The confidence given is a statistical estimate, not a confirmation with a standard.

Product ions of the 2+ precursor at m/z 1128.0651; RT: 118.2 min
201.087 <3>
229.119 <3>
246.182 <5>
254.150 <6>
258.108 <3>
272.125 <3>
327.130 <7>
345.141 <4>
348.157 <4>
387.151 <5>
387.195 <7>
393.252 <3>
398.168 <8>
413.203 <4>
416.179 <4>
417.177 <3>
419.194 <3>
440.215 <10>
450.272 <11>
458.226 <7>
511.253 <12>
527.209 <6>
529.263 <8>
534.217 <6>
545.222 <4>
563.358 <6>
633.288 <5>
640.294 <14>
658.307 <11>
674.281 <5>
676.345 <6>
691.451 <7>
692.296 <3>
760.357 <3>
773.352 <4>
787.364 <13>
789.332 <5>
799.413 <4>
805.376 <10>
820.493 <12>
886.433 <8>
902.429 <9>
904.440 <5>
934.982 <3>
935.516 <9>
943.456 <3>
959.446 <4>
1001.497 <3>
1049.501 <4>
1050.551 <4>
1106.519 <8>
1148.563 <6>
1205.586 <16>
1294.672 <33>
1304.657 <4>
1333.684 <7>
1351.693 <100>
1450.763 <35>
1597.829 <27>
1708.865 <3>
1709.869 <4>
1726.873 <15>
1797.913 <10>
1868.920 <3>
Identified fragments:
246.182 → y2 +VK
393.252 → y3 +F
450.272 → y4 +G
563.358 → y5 +L
691.451 → y6 +K
820.493 → y7 +E
935.516 → y8 +D
1050.551 → y9 +D
1294.672 → y11 +PF
1351.693 → y12 +G
676.345 → y12(2+)
1450.763 → y13 +V
1597.829 → y14 +F
799.413 → y14(2+)
1726.873 → y15 +E
1797.913 → y16 +A
934.982 → y17(2+) +A
458.226 → b5
529.263 → b6 +A
658.307 → b7 +E
805.376 → b8 +F
904.440 → b9 +V
1205.586 → b12 +GPF
1333.684 → y12-18
1708.865 → y15-18
254.150 → b3-18
440.215 → b5-18
511.253 → b6-18
640.294 → b7-18
787.364 → b8-18
886.433 → b9-18
943.456 → b10-18
201.087 → int. AE
229.119 → int. ID
258.108 → int. DAA
272.125 → int. AAE
348.157 → int. AEF
387.151 → int. DAAE
417.177 → int. GPFD
419.194 → int. AAEF
1709.869 → y15-18 isotope
Match: GTIDAAEFVGPFDDEKLGFVK
Conf.: firm
Chemical formula: C104H155N23O33; Calculated mass: 2254.1158 Da; Error: -0.1 ppm; Explained intensity: 80%; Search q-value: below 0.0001; Observed mass: 2254.116 Da

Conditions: Digested with trypsin. What were the spectra measured on? Q Exactive.